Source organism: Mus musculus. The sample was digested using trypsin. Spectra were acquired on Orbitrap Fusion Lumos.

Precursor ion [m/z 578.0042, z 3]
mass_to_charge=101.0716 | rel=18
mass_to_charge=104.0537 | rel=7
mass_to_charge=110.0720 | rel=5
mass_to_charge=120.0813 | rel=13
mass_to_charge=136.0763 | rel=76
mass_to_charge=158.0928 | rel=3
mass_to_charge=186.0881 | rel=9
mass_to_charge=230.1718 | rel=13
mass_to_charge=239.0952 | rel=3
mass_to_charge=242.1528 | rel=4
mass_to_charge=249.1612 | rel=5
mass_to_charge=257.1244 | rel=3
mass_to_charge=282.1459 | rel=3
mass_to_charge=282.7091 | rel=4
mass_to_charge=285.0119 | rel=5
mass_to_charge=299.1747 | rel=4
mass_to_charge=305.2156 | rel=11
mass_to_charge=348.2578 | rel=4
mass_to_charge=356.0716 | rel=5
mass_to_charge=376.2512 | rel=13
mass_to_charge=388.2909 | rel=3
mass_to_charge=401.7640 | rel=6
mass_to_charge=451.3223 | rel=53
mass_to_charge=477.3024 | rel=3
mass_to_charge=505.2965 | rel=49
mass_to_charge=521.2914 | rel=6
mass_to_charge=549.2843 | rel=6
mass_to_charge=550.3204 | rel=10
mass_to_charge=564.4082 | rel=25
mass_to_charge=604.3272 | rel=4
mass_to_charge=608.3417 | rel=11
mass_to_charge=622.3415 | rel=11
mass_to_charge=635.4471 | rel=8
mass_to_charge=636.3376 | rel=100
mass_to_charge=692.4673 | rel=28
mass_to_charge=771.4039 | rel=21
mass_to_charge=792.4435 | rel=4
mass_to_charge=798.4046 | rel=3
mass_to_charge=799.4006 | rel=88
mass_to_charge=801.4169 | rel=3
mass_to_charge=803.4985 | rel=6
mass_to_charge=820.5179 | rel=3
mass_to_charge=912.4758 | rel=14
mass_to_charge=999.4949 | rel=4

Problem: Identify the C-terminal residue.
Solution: Lysine, symbol K.

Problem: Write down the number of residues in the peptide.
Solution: The peptide has 10 residues.

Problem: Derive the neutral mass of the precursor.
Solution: Evaluating 3 × (m/z − 1.00728) gives 1730.991 Da.

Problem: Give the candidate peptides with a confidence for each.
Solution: [+304.2071]-AEMYLQGALK[+304.2071], 99%

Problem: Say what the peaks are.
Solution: 636.34: b3 | 799.40: b4 | 136.08: immonium Y | 451.32: y1 | 505.30: b2 | 692.47: y4 | 564.41: y2 | 771.40: a4 | 101.07: immonium Q | 912.48: b5 | 376.25: b1 | 305.22: cleaved tag | 608.34: a3 | 186.09: internal QG | 635.45: y3 | 104.05: immonium M | 803.50: y5-NH3 | 242.15: internal LQ | 348.26: a1 | 282.71: y2++ | 299.17: internal LQG | 477.30: a2 | 257.12: internal QGA | 820.52: y5 | 158.09: internal QG-CO

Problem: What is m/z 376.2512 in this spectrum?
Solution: The ion b1 accounts for m/z 376.2512: the first residue (A), charge 1+.

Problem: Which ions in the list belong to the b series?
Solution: b1, b2, b3, b4 and b5.

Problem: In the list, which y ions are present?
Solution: y1, y2, y3, y4 and y5.

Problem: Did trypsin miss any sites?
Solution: No site was missed.